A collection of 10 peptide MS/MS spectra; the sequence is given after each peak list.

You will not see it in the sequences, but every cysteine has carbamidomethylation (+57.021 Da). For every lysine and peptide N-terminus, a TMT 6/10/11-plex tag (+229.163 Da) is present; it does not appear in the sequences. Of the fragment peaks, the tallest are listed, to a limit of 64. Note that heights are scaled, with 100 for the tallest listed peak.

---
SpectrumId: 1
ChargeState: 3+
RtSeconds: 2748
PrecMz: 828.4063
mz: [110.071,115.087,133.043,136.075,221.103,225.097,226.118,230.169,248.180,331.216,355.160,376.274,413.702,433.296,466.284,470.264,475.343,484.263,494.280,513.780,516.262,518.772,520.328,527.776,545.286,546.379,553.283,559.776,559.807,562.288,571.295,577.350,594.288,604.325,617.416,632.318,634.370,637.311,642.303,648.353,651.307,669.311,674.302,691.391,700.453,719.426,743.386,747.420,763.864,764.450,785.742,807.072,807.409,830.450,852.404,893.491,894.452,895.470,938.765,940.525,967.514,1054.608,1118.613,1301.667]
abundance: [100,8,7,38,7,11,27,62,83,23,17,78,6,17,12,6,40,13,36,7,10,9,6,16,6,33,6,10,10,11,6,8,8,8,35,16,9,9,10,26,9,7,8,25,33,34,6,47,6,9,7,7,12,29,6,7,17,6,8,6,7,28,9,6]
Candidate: TYPGVM[Oxidation]HSSCPQEM[Oxidation]AAVK, probability 99%
Mass error: -3.6 ppm
Annotation: 110.071 [immonium H] | 376.274 [y1] | 230.169 [tag ion] | 747.420 [b5] | 475.343 [y2] | 136.075 [immonium Y] | 494.280 [b2] | 617.416 [y4] | 719.426 [a5] | 546.379 [y3] | 700.453 [y5-64] | 1054.608 [y8-64] | 226.118 [internal PQ] | 648.353 [b4] | 331.216 [b1] | 894.452 [b6] | 355.160 [internal PQE] | 466.284 [a2] | 807.409 [prec-64^3 isotope] | 225.097 [internal HS] | 516.262 [b7^2] | 559.807 [y8^2] | 559.776 [b8^2] | 764.450 [y5] | 1118.613 [y8] | 674.302 [b10-18^2] | 594.288 [b9-18^2] | 807.072 [prec-64^3] | 967.514 [b7-64] | 133.043 [immonium C(cam)] | 893.491 [y6] | 1301.667 [y10-64]

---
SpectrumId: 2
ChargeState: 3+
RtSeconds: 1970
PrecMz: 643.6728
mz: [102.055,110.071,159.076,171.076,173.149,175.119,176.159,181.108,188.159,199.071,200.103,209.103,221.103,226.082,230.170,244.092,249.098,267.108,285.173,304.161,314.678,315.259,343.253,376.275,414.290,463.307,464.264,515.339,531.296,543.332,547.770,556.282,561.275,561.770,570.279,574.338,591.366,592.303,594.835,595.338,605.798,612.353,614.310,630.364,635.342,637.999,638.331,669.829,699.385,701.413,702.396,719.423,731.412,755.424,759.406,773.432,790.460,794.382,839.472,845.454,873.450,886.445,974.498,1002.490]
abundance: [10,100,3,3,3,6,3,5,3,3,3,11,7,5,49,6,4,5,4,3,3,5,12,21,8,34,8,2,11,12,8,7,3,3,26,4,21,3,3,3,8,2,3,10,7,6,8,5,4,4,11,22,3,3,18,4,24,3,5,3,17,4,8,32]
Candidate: LAESENEHAQQSK, probability 99%
Mass error: -2.0 ppm
Annotation: 110.071 [immonium H] | 230.170 [tag ion] | 463.307 [y2] | 1002.490 [b7] | 570.279 [b8^2] | 790.460 [y5] | 719.423 [y4] | 376.275 [y1] | 591.366 [y3] | 759.406 [b5] | 873.450 [b6] | 343.253 [b1] | 543.332 [b3] | 209.103 [internal HA] | 702.396 [y4-17] | 102.055 [immonium E] | 630.364 [b4] | 974.498 [a7] | 605.798 [b9^2] | 638.331 [prec-17^3 isotope] | 464.264 [y6^2] | 414.290 [b2] | 244.092 [internal EN] | 637.999 [prec-17^3] | 226.082 [internal EN-18] | 315.259 [a1] | 181.108 [internal HA-28] | 669.829 [b10^2] | 267.108 [internal EH] | 574.338 [y3-17] | 249.098 [internal EH-18] | 773.432 [y5-17] | 701.413 [y4-18] | 845.454 [a6] | 731.412 [a5] | 561.770 [b8-17^2] | 200.103 [internal AQ] | 561.275 [b8-18^2] | 612.353 [b4-18] | 515.339 [a3]

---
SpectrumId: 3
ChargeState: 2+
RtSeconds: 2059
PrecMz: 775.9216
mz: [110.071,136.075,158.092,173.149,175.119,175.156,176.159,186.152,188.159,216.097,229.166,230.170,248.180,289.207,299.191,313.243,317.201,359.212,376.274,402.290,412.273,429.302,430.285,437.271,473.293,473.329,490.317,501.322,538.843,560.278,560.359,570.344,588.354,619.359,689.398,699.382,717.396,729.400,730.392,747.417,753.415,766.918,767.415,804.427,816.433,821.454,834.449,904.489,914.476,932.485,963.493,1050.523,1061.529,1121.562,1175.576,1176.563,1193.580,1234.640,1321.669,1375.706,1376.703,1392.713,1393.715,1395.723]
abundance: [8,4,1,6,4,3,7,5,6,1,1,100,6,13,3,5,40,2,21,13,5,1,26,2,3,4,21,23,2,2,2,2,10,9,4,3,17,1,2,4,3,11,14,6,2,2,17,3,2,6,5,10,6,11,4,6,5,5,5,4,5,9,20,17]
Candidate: SIASESQENK, probability 99%
Mass error: -4.3 ppm
Annotation: 230.170 [tag ion] | 317.201 [b1] | 430.285 [b2] | 501.322 [b3] | 490.317 [y2] | 376.274 [y1] | 834.449 [y5] | 717.396 [b5] | 767.415 [prec-17^2] | 402.290 [a2] | 289.207 [a1] | 1121.562 [y8] | 766.918 [prec-18^2] | 1050.523 [y7] | 588.354 [b4] | 619.359 [y3] | 1061.529 [b8] | 932.485 [b7] | 804.427 [b6] | 963.493 [y6] | 1234.640 [y9] | 412.273 [b2-18] | 747.417 [y4] | 689.398 [a5] | 1175.576 [b9] | 473.329 [a3] | 473.293 [y2-17] | 699.382 [b5-18] | 904.489 [a7] | 560.359 [a4] | 914.476 [b7-18] | 730.392 [y4-17] | 816.433 [y5-18] | 570.344 [b4-18] | 216.097 [internal SQ]

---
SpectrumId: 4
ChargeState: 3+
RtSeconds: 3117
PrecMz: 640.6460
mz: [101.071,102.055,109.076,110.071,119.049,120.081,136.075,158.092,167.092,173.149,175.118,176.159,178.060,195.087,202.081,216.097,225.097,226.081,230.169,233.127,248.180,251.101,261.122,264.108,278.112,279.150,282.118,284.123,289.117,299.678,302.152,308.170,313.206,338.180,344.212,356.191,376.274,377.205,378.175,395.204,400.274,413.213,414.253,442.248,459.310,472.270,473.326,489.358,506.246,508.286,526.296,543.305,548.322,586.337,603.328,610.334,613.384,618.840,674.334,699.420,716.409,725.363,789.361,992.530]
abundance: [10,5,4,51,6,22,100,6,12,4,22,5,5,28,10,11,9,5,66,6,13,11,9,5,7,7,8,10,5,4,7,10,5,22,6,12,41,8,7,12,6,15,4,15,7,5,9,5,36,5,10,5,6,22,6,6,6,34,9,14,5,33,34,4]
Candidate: M[Oxidation]EPADYNSQIIGHSL, probability 99%
Mass error: -7.1 ppm
Annotation: 136.075 [immonium Y] | 230.169 [tag ion] | 110.071 [immonium H] | 506.246 [b2] | 789.361 [b5] | 725.363 [b5-64] | 338.180 [y3-18] | 442.248 [b2-64] | 413.213 [y4] | 356.191 [y3] | 395.204 [y4-18] | 526.296 [y5] | 284.123 [internal PAD] | 101.071 [immonium Q] | 308.170 [internal IGH] | 674.334 [b4] | 377.205 [b1] | 282.118 [internal GHS] | 610.334 [b4-64] | 508.286 [y5-18] | 102.055 [immonium E] | 264.108 [internal GHS-18]

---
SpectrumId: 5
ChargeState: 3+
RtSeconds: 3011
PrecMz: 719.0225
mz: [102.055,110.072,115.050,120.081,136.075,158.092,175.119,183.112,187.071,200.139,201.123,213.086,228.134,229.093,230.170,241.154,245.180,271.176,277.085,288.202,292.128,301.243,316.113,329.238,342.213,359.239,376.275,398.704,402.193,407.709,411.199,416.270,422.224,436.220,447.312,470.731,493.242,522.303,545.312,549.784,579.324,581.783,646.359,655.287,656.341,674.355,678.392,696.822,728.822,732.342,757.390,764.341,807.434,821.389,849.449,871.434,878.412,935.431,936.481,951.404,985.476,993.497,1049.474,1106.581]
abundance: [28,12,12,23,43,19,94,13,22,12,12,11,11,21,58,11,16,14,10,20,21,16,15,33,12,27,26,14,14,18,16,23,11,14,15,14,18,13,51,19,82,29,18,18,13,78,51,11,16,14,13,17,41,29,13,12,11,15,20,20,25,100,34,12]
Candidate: VSEEM[Oxidation]GGNLGEEVGYAIR, probability 99%
Mass error: -0.4 ppm
Annotation: 993.497 [y9] | 175.119 [y1] | 579.324 [y5] | 674.355 [b4] | 230.170 [tag ion] | 678.392 [y6] | 545.312 [b3] | 136.075 [immonium Y] | 807.434 [y7] | 1049.474 [b8] | 329.238 [b1] | 821.389 [b5] | 102.055 [immonium E] | 359.239 [y3] | 985.476 [b8-64] | 416.270 [b2] | 187.071 [internal GE] | 229.093 [internal GGN] | 292.128 [internal GYA] | 288.202 [y2] | 936.481 [y8] | 158.092 [y1-17] | 646.359 [a4] | 301.243 [a1] | 935.431 [b7] | 316.113 [internal GEE] | 732.342 [y14-18^2] | 271.176 [y2-17] | 656.341 [b4-18] | 522.303 [y4] | 757.390 [b5-64] | 1106.581 [y10] | 871.434 [b7-64] | 342.213 [y3-17] | 115.050 [internal GG] | 200.139 [internal NL-28] | 228.134 [internal NL] | 878.412 [b6] | 277.085 [internal EM[Oxidation]]

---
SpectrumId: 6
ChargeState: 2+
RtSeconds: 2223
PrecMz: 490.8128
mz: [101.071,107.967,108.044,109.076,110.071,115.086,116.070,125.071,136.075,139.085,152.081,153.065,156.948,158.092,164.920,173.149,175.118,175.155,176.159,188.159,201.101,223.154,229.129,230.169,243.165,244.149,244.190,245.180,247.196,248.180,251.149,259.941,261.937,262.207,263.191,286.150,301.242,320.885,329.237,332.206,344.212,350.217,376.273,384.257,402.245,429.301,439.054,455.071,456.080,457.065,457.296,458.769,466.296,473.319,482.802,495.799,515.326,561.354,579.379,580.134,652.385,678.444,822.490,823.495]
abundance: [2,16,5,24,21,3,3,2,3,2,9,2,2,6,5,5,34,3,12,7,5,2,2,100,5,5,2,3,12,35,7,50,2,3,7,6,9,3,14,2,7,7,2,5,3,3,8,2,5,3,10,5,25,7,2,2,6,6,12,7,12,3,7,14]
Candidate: VHILGGR, probability 90%
Mass error: -2.0 ppm
Annotation: 230.169 [tag ion] | 175.118 [y1] | 466.296 [b2] | 110.071 [immonium H] | 329.237 [b1] | 652.385 [y6] | 579.379 [b3] | 301.242 [a1] | 158.092 [y1-17] | 515.326 [y5] | 402.245 [y4]

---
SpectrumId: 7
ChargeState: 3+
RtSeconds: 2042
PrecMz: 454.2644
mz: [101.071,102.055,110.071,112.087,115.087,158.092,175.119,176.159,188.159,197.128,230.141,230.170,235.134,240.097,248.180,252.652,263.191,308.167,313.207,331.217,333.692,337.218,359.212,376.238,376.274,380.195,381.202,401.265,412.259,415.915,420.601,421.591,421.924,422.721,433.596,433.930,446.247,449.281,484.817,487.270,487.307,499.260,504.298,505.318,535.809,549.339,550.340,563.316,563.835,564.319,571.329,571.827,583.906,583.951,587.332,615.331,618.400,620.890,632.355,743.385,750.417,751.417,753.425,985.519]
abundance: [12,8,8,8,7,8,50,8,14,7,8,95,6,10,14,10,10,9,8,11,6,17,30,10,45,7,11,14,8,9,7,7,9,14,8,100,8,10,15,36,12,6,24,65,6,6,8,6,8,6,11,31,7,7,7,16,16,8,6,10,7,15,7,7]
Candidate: EQQQIEK, probability 99%
Mass error: -3.7 ppm
Annotation: 230.170 [tag ion] | 505.318 [y2] | 376.274 [y1] | 487.270 [b2] | 359.212 [b1] | 615.331 [b3] | 618.400 [y3] | 487.307 [y2-18] | 101.071 [immonium Q] | 331.217 [a1] | 743.385 [b4] | 102.055 [immonium E] | 587.332 [a3] | 985.519 [b6]

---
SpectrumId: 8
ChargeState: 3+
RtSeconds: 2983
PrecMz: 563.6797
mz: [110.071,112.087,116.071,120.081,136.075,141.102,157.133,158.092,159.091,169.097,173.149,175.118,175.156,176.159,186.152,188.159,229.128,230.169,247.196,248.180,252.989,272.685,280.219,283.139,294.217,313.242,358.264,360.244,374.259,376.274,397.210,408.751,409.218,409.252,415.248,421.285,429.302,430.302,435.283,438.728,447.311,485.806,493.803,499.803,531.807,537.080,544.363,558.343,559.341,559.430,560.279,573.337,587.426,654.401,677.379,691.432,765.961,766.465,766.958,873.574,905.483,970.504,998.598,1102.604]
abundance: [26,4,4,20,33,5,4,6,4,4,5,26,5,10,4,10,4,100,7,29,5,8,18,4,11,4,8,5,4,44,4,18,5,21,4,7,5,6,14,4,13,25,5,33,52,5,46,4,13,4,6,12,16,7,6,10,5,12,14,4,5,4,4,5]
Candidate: KPANEFPAK, probability 99%
Mass error: -3.4 ppm
Annotation: 230.169 [tag ion] | 544.363 [y3] | 376.274 [y1] | 499.803 [b5^2] | 120.081 [immonium F] | 587.426 [b1] | 435.283 [b4^2] | 447.311 [y2] | 573.337 [b6^2] | 294.217 [b1^2] | 691.432 [y4] | 272.685 [y3^2] | 358.264 [y1-18] | 1102.604 [y8] | 429.302 [y2-18] | 998.598 [b5] | 283.139 [internal PAN] | 559.430 [a1]

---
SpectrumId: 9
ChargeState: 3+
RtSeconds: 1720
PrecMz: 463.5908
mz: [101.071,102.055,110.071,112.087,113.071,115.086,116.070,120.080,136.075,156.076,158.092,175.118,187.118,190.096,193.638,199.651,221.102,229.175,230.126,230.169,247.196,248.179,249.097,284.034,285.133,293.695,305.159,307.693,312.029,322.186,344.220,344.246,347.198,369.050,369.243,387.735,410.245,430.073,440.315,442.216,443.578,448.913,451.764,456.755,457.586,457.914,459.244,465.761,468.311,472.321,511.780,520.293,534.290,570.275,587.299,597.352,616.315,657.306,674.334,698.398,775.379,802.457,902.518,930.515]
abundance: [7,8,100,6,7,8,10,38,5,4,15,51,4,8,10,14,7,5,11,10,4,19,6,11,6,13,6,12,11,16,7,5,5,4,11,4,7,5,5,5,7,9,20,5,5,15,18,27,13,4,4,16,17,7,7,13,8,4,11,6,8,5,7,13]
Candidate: RVETSQHFR, probability 99%
Mass error: -1.3 ppm
Annotation: 110.071 [immonium H] | 175.118 [y1] | 120.080 [immonium F] | 465.761 [b6^2] | 459.244 [y3] | 534.290 [b7^2] | 322.186 [y2] | 158.092 [y1-17] | 457.914 [prec-17^3] | 597.352 [b3-17] | 468.311 [b2-17] | 930.515 [b6] | 307.693 [b3^2] | 230.126 [y3^2] | 674.334 [y5] | 193.638 [b1^2] | 230.169 [tag ion] | 102.055 [immonium E] | 775.379 [y6] | 570.275 [y4-17] | 902.518 [a6] | 587.299 [y4] | 101.071 [immonium Q] | 305.159 [y2-17] | 112.087 [immonium R-17] | 698.398 [b4-17] | 285.133 [internal HF] | 457.586 [prec-18^3] | 456.755 [b6-18^2] | 442.216 [y3-17] | 802.457 [b5] | 657.306 [y5-17]

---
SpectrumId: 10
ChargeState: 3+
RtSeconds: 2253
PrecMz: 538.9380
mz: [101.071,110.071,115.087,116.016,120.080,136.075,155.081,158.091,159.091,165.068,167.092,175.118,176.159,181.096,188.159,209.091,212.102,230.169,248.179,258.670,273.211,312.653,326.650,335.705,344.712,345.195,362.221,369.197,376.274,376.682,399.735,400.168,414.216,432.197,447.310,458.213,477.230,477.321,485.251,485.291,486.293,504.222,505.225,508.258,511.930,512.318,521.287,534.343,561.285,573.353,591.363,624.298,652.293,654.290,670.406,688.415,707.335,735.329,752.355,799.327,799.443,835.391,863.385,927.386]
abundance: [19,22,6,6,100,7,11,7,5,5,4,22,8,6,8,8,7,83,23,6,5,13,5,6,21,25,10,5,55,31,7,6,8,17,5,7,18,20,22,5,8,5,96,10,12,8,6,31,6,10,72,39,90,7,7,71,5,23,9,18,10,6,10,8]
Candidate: DCFM[Oxidation]QPGGTK, probability 99%
Mass error: -1.6 ppm
Annotation: 120.080 [immonium F] | 505.225 [b2] | 652.293 [b3] | 230.169 [tag ion] | 591.363 [y4] | 688.415 [y5] | 376.274 [y1] | 624.298 [a3] | 534.343 [y3] | 345.195 [b1] | 735.329 [b4-64] | 344.712 [y5^2] | 477.321 [y2] | 101.071 [immonium Q] | 477.230 [a2] | 799.327 [b4] | 155.081 [internal PG] | 863.385 [b5-64] | 573.353 [y4-18] | 799.443 [y6-17] | 927.386 [b5] | 212.102 [internal PGG] | 399.735 [y6-18^2] | 670.406 [y5-18] | 335.705 [y5-18^2] | 258.670 [y3-18^2]

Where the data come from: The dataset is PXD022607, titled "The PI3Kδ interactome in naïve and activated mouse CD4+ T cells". Origin (species): Mus musculus. Affinity purification of biotin-tagged PI3K p110δ from primary mouse CD4+ T cells, compared with control purifications from BirA-only mice, identifies the p110δ interactome. Purifications from unstimulated and TCR-stimulated cells were compared, and the interactome of naïve CD4+ T cells was compared with that of IL-2-expanded T cell blasts. Three independent experiments were TMT10plex-labelled and pooled. Sample conditions: material: CD4+ T cell blasts; extract: streptavidin affinity purification; mixed: p110δ-AviTag vs control pull-down, unstimulated vs TCR-stimulated. The digesting enzyme was trypsin. Spectra from Q Exactive Plus, fragmentation method HCD.